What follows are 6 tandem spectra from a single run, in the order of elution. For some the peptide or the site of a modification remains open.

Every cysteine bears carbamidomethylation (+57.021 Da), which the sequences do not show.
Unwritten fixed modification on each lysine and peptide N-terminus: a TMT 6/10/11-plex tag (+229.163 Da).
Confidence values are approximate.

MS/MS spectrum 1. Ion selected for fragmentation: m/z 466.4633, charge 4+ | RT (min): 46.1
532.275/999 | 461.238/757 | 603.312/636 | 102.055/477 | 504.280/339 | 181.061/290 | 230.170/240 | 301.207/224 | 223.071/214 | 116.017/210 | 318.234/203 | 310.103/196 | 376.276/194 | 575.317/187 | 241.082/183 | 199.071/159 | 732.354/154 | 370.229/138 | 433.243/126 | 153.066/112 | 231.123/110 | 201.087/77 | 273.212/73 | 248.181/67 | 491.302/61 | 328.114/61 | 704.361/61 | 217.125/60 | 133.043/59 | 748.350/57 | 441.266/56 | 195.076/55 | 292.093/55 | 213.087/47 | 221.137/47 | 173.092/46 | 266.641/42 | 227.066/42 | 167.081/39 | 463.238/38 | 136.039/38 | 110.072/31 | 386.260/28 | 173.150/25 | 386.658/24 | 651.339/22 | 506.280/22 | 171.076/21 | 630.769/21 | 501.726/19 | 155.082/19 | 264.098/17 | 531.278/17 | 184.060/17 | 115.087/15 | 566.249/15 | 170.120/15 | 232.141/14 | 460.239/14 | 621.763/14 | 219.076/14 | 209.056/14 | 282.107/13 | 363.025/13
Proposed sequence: ACAAEESGANCDK with a sodium ion in place of a proton (+21.982 Da) (unlocalised)
Assignment confidence: probable, 90%
Annotation:
y1 376.28
y2 491.30
y3 651.34
y8(2+) 566.25
y9(2+) 630.77
b1 301.21
b2 461.24
b3 532.28
b4 603.31
b5 732.35
y4-NH3 748.35
y9-H2O(2+) 621.76
a1 273.21
a2 433.24
a3 504.28
a4 575.32
a5 704.36
internal AE-CO 173.09
internal AE 201.09
immonium E 102.06
immonium C(cam) 133.04
cleaved tag 230.17

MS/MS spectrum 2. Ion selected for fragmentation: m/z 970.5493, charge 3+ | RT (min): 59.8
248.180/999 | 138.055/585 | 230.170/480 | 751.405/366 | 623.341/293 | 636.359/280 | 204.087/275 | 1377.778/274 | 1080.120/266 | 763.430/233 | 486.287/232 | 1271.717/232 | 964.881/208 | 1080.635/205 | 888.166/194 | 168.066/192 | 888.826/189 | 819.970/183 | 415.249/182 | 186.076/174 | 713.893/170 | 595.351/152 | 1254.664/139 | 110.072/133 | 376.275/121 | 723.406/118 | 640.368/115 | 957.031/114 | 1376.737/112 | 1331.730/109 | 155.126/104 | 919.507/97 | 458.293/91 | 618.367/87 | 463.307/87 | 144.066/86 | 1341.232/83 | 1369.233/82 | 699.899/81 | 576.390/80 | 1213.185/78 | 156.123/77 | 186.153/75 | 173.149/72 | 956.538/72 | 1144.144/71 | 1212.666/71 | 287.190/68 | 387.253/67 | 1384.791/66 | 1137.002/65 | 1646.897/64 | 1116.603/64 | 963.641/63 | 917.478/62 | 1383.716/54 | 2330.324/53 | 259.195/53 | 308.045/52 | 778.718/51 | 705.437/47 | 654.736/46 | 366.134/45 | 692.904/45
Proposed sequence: ARGQAHQPSVYVLPPSREELSK isolated at M+2
Assignment confidence: probable, 85%
Annotation:
y1 376.28
y2 463.31
y3 576.39
y4 705.44
y9 1271.72
y9(2+) 636.36
y10 1384.79
y10(2+) 692.90
y15-H2O(2+) 956.54
y15-NH3(2+) 957.03
immonium H 110.07
cleaved tag 230.17

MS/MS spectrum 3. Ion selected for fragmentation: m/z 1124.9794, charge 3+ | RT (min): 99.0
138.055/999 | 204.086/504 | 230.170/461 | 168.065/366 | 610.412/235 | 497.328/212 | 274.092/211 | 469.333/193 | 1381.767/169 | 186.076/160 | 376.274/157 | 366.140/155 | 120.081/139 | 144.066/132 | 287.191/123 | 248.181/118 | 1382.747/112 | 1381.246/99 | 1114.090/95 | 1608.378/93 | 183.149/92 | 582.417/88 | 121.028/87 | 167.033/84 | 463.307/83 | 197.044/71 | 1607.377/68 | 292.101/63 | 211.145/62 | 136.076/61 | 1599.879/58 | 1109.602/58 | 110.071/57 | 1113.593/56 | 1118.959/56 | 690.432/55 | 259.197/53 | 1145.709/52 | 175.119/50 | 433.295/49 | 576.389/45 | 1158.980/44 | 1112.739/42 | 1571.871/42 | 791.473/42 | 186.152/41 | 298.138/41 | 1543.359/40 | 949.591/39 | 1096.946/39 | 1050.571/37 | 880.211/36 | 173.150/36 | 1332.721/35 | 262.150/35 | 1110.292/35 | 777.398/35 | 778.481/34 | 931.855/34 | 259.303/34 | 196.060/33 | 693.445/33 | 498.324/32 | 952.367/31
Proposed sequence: GPILPAESFVVLYRPNQDQILTNLSK isolated at M+2
Assignment confidence: probable, 90%
Annotation:
y1 376.27
y2 463.31
y3 576.39
y4 690.43
y5 791.47
y8 1145.71
y12 1599.88
y21(2+) 1332.72
y22(2+) 1381.25
b1 287.19
b3 497.33
b4 610.41
b18(2+) 1113.59
a1 259.20
a3 469.33
a4 582.42
internal PAE 298.14
immonium F 120.08
immonium Y 136.08
cleaved tag 230.17
b18(2+) iso1 1114.09

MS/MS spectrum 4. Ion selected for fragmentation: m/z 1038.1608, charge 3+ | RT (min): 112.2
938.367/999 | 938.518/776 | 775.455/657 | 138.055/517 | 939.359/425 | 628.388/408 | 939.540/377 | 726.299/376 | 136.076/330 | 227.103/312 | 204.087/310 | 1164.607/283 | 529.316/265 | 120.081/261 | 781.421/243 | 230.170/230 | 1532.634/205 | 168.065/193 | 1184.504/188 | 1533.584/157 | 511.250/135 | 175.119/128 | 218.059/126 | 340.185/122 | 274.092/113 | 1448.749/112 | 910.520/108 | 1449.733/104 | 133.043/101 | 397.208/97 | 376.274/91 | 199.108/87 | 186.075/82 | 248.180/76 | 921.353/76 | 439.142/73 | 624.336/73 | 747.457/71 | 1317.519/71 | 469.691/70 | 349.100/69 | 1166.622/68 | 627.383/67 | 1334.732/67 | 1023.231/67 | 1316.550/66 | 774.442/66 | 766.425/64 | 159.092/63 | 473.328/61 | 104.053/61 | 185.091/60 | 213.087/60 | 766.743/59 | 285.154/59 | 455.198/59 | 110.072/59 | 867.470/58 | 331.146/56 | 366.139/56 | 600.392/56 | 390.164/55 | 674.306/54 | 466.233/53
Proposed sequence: GLEVFYPELGNIGCM(ox)FVPDCNNYR isolated at M+3
Assignment confidence: probable, 90%
Annotation:
y1 175.12
y5 726.30
y7 938.37
y7(2+) 469.69
y9 1184.50
b3 529.32
b4 628.39
b5 775.46
b6 938.52
b8 1164.61
b10 1334.73
b11 1448.75
y7-NH3 921.35
a4 600.39
a5 747.46
a6 910.52
internal PD-CO 185.09
internal PE-CO 199.11
internal PD 213.09
internal GC 218.06
internal PE 227.10
internal LGN 285.15
internal PEL 340.19
internal YPE 390.16
internal PELG 397.21
internal PELGN 511.25
internal PELGNI 624.34
immonium M 104.05
immonium F 120.08
immonium C(cam) 133.04
immonium Y 136.08
cleaved tag 230.17

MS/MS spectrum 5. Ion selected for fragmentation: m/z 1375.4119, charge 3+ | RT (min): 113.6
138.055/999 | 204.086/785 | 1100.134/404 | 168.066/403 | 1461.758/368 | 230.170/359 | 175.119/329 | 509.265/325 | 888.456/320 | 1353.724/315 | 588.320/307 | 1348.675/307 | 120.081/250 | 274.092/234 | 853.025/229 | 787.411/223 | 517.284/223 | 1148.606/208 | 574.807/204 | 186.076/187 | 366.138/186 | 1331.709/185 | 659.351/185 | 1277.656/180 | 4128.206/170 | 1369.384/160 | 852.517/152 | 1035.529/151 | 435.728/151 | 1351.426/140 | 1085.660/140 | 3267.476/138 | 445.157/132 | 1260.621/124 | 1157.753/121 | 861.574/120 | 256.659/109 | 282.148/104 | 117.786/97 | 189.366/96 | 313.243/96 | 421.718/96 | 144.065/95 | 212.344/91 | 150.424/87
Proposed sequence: GTEAAGATFLEAIPM(ox)SMPPSVDFNKPFLIIIVDR isolated at M+2
Assignment confidence: uncertain, 45%
Could also be: GTEAAGATFLEAIPMSM(ox)PPSVDFNKPFLIIIVDR isolated at M+2 [uncertain, 40%]; GTEAAGATFLEAIP(ox)MSMPPSVDFNKPFLIIIVDR isolated at M+2 [outside chance, 5%]
Annotation for the first candidate:
y1 175.12
y9 1085.66
y12(2+) 852.52
y17(2+) 1100.13
b3 517.28
b4 588.32
b5 659.35
b7 787.41
b8 888.46
b9 1035.53
b10 1148.61
b11 1277.66
b12 1348.68
b13 1461.76
immonium F 120.08
cleaved tag 230.17
y12(2+) iso1 853.03

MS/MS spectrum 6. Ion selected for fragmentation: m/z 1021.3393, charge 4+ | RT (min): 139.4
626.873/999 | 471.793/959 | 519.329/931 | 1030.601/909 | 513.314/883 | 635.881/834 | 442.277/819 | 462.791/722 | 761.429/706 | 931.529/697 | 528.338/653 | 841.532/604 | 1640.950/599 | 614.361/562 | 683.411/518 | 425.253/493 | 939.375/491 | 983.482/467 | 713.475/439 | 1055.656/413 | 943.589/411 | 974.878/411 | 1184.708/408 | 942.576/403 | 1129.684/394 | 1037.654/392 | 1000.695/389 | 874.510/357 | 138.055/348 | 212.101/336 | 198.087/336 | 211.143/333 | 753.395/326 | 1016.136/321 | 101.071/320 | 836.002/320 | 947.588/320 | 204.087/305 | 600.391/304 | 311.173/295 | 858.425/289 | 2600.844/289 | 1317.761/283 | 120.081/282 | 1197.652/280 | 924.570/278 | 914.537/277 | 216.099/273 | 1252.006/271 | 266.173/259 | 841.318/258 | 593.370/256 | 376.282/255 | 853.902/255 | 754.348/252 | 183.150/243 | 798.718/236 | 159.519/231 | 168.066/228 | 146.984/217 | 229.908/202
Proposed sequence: VLSALQTIQSLLVAQGGASGQSTPLLSTVVGLFTAPGLR isolated at M+2
Assignment confidence: probable, 85%
Annotation:
y4 442.28
y5 513.31
y6 614.36
y7 761.43
y8 874.51
y9 931.53
y10 1030.60
y11 1129.68
y13 1317.76
y16 1640.95
b4 600.39
b5 713.48
b6 841.53
b7 942.58
b8 1055.66
y4-NH3 425.25
b7-H2O 924.57
b8-H2O 1037.65
internal GAS-H2O 198.09
internal GAS 216.10
immonium Q 101.07
immonium F 120.08

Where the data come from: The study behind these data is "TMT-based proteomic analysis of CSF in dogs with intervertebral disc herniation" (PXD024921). Sampled organism(s): Canis lupus familiaris. Conditions of this sample: material: cerebrospinal fluid; multiplexed groups: intervertebral disc herniation and healthy control, with pooled internal standard. Proteolytic enzyme: trypsin. Source instrument: Q Exactive Plus.